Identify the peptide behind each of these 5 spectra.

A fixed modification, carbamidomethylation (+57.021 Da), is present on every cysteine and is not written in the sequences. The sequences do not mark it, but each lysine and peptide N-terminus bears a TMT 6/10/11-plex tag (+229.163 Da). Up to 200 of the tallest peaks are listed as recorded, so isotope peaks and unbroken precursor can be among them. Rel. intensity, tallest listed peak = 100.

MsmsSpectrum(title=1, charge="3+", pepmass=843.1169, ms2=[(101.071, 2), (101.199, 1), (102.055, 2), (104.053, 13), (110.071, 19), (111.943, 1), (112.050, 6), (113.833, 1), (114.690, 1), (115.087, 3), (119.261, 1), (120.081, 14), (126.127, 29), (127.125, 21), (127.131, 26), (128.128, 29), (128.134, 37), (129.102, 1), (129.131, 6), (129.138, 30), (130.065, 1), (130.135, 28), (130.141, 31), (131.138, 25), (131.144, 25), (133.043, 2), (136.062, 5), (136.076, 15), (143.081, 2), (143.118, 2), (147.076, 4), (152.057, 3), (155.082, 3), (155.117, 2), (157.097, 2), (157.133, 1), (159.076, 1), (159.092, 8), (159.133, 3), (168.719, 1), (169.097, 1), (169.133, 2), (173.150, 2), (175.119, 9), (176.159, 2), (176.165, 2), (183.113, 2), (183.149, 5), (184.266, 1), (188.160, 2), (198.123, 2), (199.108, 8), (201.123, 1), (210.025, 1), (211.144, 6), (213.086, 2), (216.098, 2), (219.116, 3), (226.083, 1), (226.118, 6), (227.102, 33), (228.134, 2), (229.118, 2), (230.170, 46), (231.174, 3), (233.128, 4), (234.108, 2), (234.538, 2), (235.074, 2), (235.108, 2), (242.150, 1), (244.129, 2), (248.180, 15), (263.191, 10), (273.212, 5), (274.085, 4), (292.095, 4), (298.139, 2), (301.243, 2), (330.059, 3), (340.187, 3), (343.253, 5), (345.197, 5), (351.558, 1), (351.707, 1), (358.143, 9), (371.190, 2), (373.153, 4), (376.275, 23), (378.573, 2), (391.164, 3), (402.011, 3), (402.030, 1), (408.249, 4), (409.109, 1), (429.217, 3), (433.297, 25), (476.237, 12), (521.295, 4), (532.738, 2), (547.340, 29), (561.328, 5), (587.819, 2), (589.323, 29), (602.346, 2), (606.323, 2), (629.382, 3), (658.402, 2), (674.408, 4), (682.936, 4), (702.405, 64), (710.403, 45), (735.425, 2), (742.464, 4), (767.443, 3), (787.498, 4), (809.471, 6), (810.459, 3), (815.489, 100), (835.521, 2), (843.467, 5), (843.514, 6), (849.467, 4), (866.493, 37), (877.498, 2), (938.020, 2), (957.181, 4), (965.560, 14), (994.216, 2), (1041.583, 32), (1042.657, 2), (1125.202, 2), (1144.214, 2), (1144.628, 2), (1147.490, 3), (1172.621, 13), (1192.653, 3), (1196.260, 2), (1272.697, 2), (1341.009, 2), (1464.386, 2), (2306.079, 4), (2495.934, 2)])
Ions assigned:
102.06 → immonium E
104.05 → immonium M
126.13 → reporter
127.13 → reporter
127.13 → reporter
128.13 → reporter
128.13 → reporter
129.10 → internal VG-CO
129.13 → reporter
129.14 → reporter
130.14 → reporter
130.14 → reporter
131.14 → reporter
131.14 → reporter
136.08 → immonium Y
157.10 → internal VG
183.15 → internal LP-CO
199.11 → internal PE-CO
211.14 → internal LP
226.12 → internal VGS-H2O
227.10 → internal PE
230.17 → tag ion
231.17 → tag ion isotope
235.07 → internal SM[+15.9949]
244.13 → internal VGS
274.09 → internal GSM[+15.9949]-H2O
292.10 → internal GSM[+15.9949]
340.19 → internal LPE
345.20 → b1
358.14 → internal PEM
376.28 → y1
391.16 → internal VGSM[+15.9949]
433.30 → y2
476.24 → b2
547.34 → y3
561.33 → a3
589.32 → b3
674.41 → a4
702.41 → b4
710.40 → y4
787.50 → a5
809.47 → y5
815.49 → b5
849.47 → y6-NH3
866.49 → y6
965.56 → y7
1041.58 → b7
1144.63 → a8
1172.62 → b8
1192.65 → y10-CH4SO
Best candidate: DMIILPEMVGSM[+15.9949]VGVYNGK, 95%

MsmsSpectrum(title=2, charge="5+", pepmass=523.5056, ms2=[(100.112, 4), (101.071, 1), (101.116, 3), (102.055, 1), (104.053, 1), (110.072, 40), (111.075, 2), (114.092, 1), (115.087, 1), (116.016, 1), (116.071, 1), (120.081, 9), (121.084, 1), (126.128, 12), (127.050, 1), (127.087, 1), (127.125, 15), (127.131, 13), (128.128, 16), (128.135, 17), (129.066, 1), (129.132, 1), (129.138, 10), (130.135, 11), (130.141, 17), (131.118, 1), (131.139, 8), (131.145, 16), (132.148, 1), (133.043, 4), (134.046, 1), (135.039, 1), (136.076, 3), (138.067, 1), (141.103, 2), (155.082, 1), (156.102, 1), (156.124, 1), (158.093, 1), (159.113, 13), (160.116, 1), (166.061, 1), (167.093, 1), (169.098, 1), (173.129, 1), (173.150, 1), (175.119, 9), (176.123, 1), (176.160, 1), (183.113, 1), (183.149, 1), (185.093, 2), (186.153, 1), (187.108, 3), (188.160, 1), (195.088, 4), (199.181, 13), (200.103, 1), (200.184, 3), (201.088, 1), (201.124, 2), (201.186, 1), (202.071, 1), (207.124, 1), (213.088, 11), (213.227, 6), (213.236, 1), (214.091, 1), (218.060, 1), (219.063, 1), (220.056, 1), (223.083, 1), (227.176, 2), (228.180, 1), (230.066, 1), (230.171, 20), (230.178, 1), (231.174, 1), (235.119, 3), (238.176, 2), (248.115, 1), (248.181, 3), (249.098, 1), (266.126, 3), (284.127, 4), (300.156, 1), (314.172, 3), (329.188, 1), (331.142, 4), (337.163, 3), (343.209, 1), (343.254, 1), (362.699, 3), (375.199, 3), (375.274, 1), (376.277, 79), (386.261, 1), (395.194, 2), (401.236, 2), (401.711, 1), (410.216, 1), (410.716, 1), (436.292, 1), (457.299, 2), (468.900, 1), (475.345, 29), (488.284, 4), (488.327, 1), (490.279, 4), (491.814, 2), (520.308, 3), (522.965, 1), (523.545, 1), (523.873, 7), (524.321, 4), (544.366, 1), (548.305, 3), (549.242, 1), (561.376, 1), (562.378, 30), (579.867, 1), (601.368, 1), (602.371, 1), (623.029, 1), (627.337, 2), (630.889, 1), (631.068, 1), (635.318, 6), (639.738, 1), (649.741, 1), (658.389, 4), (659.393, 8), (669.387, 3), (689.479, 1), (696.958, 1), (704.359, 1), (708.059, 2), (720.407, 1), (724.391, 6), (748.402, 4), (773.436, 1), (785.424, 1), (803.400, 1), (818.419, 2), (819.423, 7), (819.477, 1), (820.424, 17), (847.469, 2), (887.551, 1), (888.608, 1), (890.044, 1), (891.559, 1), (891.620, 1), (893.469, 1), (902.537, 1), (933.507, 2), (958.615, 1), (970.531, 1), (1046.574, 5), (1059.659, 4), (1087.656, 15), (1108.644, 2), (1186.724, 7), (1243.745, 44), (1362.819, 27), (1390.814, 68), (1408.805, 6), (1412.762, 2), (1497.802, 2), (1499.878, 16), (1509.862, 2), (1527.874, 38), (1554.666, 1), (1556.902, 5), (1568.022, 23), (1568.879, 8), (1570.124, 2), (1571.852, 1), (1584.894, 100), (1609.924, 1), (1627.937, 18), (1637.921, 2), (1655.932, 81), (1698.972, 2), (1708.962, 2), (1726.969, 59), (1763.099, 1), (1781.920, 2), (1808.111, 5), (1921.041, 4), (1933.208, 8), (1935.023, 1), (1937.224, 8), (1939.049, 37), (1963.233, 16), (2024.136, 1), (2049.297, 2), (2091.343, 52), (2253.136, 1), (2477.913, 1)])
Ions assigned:
101.07 → internal GA-CO
102.06 → immonium E
110.07 → immonium H
111.08 → immonium H isotope
120.08 → immonium F
121.08 → immonium F isotope
126.13 → reporter
127.13 → reporter
127.13 → reporter
128.13 → reporter
128.14 → reporter
129.07 → internal GA
129.13 → reporter
129.14 → reporter
130.14 → reporter
130.14 → reporter
131.14 → reporter
131.15 → reporter
132.15 → reporter isotope
141.10 → internal AP-CO
159.11 → internal SV-CO
160.12 → internal SV-CO isotope
167.09 → internal HG-CO
169.10 → internal AP
173.13 → internal IS-CO
183.11 → internal IS-H2O
185.09 → internal PD-CO
187.11 → internal SV
195.09 → internal HG
200.10 → internal GAA
201.12 → internal IS
213.09 → internal PD
214.09 → internal PD isotope
230.17 → tag ion
231.17 → tag ion isotope
238.18 → y2²⁺
266.13 → internal HGA
284.13 → internal APD
337.16 → internal HGAA
376.28 → y1
436.29 → b5²⁺
457.30 → b3
475.35 → y2
544.37 → y3-H2O
562.38 → y3
887.55 → y6
958.62 → b6
1059.66 → a7
1087.66 → b7
1186.72 → b8
1243.75 → b9
1362.82 → a10
1390.81 → b10
1499.88 → a11
1509.86 → b11-H2O
1527.87 → b11
1556.90 → a12
1584.89 → b12
1627.94 → a13
1637.92 → b13-H2O
1655.93 → b13
1698.97 → a14
1708.96 → b14-H2O
1726.97 → b14
1921.04 → b16-H2O
1939.05 → b16
Best candidate: GGLKGSEVGFHGAAPDISVK, 99%

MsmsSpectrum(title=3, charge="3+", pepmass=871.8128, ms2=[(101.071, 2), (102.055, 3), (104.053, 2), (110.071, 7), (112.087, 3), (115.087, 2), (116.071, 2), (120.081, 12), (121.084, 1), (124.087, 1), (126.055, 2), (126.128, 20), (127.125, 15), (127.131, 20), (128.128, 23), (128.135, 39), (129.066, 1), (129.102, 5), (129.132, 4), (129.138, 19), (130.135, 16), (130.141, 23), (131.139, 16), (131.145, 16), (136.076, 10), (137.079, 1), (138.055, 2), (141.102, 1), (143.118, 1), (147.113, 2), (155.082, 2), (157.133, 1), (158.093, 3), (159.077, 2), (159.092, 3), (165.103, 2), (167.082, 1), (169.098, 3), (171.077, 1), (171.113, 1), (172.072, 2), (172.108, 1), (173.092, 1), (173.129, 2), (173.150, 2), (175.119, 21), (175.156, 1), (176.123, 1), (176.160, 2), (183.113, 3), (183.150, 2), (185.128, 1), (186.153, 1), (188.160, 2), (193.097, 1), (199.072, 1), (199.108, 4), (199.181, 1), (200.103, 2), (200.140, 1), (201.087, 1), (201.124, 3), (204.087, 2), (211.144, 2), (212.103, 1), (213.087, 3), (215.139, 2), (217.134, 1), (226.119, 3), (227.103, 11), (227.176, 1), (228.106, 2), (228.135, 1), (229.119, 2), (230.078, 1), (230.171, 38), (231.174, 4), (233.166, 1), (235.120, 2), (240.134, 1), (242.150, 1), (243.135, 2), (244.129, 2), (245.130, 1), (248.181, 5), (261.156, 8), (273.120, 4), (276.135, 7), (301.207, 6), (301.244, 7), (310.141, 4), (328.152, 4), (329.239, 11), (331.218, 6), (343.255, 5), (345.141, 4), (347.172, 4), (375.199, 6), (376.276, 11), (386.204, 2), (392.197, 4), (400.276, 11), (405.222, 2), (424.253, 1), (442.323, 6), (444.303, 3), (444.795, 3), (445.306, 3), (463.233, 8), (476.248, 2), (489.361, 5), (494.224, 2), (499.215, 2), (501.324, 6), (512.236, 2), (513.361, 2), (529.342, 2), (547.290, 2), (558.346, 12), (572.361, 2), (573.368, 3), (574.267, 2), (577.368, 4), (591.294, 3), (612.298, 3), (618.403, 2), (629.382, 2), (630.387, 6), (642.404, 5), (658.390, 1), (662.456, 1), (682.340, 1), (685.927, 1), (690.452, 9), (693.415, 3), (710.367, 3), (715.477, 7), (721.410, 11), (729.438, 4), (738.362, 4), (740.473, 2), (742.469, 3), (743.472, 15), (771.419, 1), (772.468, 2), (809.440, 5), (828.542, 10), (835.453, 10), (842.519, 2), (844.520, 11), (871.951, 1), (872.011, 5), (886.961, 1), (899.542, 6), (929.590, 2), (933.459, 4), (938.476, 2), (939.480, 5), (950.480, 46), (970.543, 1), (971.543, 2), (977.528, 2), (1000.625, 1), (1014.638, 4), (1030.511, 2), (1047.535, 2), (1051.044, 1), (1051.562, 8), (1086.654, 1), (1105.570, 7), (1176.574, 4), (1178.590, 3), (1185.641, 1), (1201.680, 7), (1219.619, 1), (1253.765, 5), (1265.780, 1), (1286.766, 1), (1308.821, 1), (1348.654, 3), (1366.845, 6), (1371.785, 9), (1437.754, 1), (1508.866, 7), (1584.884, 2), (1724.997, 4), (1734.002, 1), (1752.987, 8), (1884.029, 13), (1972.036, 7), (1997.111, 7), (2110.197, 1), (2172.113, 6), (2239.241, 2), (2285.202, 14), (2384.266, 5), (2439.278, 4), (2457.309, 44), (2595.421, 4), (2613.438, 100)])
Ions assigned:
102.06 → immonium E
104.05 → immonium M
112.09 → immonium R-NH3
120.08 → immonium F
121.08 → immonium F isotope
126.13 → reporter
127.13 → reporter
127.13 → reporter
128.13 → reporter
128.14 → reporter
129.13 → reporter
129.14 → reporter
130.14 → reporter
130.14 → reporter
131.14 → reporter
131.15 → reporter
158.09 → y1-NH3
175.12 → y1
176.12 → y1 isotope
230.17 → tag ion
231.17 → tag ion isotope
301.24 → a1
329.24 → b1
375.20 → y3
442.32 → b2
513.36 → b3
642.40 → b4
729.44 → b5
842.52 → b6
899.54 → b7
1051.04 → y18²⁺
1105.57 → y9
1219.62 → y10
1265.78 → b10
1348.65 → y11
1508.87 → b12
1725.00 → a14
1752.99 → b14
1884.03 → b15
1972.04 → y17
1997.11 → b16
2110.20 → b17
2172.11 → y19
2239.24 → b18
2285.20 → y20
2613.44 → prec
Best candidate: VLAESLGPLRENPFMLLEAER, 99%

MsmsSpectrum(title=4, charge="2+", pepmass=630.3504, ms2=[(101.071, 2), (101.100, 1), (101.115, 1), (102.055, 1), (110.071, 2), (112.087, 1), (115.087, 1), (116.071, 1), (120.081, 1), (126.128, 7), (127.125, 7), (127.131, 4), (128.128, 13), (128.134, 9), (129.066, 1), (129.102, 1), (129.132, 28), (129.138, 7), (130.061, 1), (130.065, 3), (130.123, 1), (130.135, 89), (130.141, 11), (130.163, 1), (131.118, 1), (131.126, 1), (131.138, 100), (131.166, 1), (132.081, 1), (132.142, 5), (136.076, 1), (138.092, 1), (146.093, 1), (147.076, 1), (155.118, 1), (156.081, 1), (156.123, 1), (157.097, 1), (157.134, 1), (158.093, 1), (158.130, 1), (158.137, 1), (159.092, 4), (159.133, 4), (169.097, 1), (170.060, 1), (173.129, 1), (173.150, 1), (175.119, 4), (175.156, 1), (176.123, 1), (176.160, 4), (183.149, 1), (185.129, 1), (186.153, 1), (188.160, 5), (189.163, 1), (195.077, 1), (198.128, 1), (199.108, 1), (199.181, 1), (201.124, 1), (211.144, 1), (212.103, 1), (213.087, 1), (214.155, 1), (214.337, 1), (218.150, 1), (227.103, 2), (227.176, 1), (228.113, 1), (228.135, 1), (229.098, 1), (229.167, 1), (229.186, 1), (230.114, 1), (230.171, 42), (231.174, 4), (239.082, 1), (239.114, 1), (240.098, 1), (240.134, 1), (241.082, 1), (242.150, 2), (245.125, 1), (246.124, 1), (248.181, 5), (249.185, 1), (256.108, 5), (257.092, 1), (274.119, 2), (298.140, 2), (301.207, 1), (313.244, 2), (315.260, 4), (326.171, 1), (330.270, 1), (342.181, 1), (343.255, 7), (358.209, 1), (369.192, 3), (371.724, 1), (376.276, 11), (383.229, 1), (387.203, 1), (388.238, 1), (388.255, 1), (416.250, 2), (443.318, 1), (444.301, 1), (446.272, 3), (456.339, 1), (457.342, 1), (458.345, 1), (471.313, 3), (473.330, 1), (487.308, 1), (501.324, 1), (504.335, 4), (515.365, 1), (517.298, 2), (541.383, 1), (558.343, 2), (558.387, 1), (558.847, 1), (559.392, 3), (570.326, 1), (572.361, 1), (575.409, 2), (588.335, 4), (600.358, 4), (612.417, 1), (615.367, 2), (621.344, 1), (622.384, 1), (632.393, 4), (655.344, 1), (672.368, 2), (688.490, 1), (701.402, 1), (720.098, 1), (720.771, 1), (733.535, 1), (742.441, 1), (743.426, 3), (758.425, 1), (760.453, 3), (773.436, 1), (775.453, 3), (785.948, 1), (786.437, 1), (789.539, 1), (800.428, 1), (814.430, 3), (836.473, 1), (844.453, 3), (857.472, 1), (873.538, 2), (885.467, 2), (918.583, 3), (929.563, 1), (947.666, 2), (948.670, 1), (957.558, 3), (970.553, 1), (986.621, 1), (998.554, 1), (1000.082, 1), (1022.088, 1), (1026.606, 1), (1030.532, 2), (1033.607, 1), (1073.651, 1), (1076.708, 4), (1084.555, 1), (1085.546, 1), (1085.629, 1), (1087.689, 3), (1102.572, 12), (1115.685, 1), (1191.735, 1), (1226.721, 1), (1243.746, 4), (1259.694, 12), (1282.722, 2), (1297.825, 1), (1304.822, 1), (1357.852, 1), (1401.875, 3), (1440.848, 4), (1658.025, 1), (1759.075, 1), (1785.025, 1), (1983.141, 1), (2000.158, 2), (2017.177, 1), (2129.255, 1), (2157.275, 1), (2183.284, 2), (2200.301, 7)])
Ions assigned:
102.06 → immonium E
112.09 → immonium R-NH3
126.13 → reporter
127.13 → reporter
127.13 → reporter
128.13 → reporter
128.13 → reporter
129.13 → reporter
129.14 → reporter
130.14 → reporter
130.14 → reporter
131.14 → reporter
132.14 → reporter isotope
158.09 → y1-NH3
159.09 → immonium W
175.12 → y1
176.12 → y1 isotope
230.17 → tag ion
231.17 → tag ion isotope
245.13 → y2-NH3
358.21 → y3-NH3
388.26 → a1
416.25 → b1
446.27 → y4
517.30 → b2
570.33 → b3-H2O
588.34 → b3
621.34 → prec-H2O²⁺
655.34 → y6-NH3
672.37 → y6
786.44 → a5
814.43 → b5
844.45 → y8
857.47 → a6
885.47 → b6
970.55 → a7
998.55 → b7
1259.69 → prec
Best candidate: WTAPEALSR, 90%

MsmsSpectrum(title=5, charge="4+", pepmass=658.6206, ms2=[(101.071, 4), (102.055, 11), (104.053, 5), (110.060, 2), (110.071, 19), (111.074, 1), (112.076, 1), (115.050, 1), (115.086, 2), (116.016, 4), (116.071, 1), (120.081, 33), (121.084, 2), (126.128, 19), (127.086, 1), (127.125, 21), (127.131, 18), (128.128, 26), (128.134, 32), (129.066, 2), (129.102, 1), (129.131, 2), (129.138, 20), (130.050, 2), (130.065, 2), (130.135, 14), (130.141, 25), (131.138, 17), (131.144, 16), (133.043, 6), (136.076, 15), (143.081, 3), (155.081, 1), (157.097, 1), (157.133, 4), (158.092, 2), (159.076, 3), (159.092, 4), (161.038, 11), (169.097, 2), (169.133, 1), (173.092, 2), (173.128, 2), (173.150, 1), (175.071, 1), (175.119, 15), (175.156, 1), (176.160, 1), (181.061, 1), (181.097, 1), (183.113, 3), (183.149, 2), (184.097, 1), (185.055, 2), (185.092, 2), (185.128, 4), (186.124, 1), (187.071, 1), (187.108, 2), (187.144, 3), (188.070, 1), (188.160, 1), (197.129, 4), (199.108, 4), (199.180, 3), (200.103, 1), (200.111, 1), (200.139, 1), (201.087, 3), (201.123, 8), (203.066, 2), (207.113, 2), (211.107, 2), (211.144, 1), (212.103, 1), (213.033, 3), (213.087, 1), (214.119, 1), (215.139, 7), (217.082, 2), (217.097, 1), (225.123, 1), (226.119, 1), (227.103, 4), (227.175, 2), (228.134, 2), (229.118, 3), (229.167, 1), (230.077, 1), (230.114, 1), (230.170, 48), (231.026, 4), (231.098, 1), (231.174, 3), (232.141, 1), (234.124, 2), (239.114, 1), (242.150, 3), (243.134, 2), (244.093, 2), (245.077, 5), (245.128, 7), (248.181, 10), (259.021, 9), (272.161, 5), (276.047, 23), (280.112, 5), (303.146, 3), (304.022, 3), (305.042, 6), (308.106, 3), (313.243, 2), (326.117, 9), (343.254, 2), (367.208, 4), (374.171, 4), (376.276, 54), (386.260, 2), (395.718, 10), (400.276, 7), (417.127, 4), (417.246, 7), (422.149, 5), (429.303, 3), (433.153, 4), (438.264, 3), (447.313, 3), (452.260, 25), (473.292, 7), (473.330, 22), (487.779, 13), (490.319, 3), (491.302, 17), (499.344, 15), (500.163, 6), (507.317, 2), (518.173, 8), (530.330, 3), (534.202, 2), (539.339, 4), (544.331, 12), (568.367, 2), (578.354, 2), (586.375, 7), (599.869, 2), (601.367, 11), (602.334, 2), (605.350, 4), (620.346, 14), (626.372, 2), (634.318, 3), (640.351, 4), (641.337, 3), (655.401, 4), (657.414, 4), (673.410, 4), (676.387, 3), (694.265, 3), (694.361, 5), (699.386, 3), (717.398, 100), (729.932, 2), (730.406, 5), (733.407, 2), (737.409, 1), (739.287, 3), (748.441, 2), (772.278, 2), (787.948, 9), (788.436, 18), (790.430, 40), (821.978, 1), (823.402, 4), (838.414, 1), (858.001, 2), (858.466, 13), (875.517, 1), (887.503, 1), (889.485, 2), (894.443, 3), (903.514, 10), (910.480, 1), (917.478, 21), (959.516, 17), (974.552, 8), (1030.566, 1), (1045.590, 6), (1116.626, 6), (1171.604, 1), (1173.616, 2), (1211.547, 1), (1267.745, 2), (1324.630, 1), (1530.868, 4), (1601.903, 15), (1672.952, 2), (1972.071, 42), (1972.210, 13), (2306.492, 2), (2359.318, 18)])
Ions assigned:
102.06 → immonium E
126.13 → reporter
127.13 → reporter
127.13 → reporter
128.13 → reporter
128.13 → reporter
129.13 → reporter
129.14 → reporter
130.14 → reporter
130.14 → reporter
131.14 → reporter
131.14 → reporter
158.09 → y1-NH3
175.12 → y1
230.17 → tag ion
231.17 → tag ion isotope
400.28 → b2
417.25 → y3
499.34 → b3
530.33 → y4
568.37 → b4-H2O
586.38 → b4
601.37 → y5
655.40 → b5-H2O
673.41 → b5
729.93 → b10²⁺
730.41 → y6
788.44 → b6
858.00 → y14²⁺
858.47 → y8
887.50 → b13²⁺
889.49 → a7
917.48 → b7
959.52 → y9
1030.57 → b8
1173.62 → y11
1530.87 → y12
1601.90 → y13
1672.95 → b12
Best candidate: GLVSSDELAKDVTGAEALLER, 99%

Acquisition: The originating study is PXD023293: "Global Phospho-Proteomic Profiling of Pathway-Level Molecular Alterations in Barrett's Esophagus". The biological source of the sample is Homo sapiens. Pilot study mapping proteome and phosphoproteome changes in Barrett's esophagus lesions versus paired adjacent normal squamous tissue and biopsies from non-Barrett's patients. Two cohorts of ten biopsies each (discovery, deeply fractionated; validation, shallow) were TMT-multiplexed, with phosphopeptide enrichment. Cleavage enzyme: trypsin. Spectrometer: Q Exactive HF-X. Peaks come from MaxQuant's processed lists, in which most multiply charged fragments are given as 1+.